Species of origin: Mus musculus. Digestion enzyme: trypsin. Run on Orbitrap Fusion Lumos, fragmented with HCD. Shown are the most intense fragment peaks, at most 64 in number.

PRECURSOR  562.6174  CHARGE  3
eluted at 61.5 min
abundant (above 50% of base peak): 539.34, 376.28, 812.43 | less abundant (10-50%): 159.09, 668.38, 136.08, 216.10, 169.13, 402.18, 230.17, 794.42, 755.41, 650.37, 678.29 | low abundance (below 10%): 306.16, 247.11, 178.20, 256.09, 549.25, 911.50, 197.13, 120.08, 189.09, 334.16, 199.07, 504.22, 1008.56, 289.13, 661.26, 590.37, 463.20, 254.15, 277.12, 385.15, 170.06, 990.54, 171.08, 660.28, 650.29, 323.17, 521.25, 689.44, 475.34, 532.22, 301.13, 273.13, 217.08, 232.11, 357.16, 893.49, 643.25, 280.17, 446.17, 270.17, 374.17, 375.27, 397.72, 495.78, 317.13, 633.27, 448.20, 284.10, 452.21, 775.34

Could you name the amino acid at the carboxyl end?
Lysine (K)

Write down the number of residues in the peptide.
12 residues in total.

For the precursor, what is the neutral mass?
1684.830 Da, where the mass equals 3 times (m/z − 1.00728).

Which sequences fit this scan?
TNWFEPVGSEYK[TMT6plex], 99%

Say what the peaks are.
- Imm-F, 120.08
- Imm-Y, 136.08
- Imm-W, 159.09
- internal-PV-CO, 169.13
- internal-SE-CO, 189.09
- internal-PV, 197.13
- b2-NH3, 199.07
- b2, 216.10
- internal-SE, 217.08
- whole tag, 230.17
- internal-PVG, 254.15
- y2++, 270.17
- internal-NW-CO, 273.13
- internal-FE, 277.12
- internal-NW, 301.13
- internal-WF-CO, 306.16
- internal-WF, 334.16
- internal-FEP, 374.17
- y1, 376.28
- b3-NH3, 385.15
- y5-H2O++, 397.72
- b3, 402.18
- internal-NWF, 448.20
- internal-WFE, 463.20
- y7-H2O++, 495.78
- a4, 521.25
- b4-NH3, 532.22
- y2, 539.34
- b4, 549.25
- a5, 650.29
- y3-H2O, 650.37
- b5-H2O, 660.28
- b5-NH3, 661.26
- y3, 668.38
- b5, 678.29
- y4, 755.41
- b6, 775.34
- y5-H2O, 794.42
- y5, 812.43
- y6-H2O, 893.49
- y6, 911.50
- y7-H2O, 990.54
- y7, 1008.56

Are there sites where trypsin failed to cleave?
None.

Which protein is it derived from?
Dimethylglycine dehydrogenase, mitochondrial (Dmgdh, Q9DBT9), residues 505 to 516.

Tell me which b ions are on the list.
b2, b3, b4, b5 and b6.

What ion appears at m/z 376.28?
The peak at m/z 376.28 is assigned to y1, which represents the last residue (K), charge 1+.